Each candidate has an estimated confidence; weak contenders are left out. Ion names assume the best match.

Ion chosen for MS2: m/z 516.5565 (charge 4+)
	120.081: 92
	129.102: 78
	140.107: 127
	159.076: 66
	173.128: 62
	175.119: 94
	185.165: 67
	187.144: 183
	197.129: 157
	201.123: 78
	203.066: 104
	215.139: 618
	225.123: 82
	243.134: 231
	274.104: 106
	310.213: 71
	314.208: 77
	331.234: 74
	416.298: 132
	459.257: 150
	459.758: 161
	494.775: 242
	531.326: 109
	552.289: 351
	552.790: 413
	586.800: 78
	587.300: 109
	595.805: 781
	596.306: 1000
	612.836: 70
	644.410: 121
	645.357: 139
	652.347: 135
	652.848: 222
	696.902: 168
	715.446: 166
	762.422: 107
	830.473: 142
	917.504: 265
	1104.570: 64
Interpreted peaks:
| m/z | ion |
|---|---|
| 129.102 | y1-H2O |
| 187.144 | a2 |
| 197.129 | b2-H2O |
| 215.139 | b2 |
| 314.208 | b3 |
| 331.234 | y2 |
| 696.902 | y13++ |
| 762.422 | y14++ |
Top candidate: TLVLLMGKEGVHGGLINK(prop)K
Certainty: doubtful, 35%
Lower-ranked matches: nothing close

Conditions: Species in the dataset: Escherichia coli and Homo sapiens. Experimental condition: strain: A549; material: cells; treatment: no fixation; dose: 1 mM labeling reagent; time: 30 min labeling; medium: Ham's F-12K with 10% FBS. Digestion enzyme: trypsin. Instrument: Orbitrap Eclipse; fragmentation: HCD.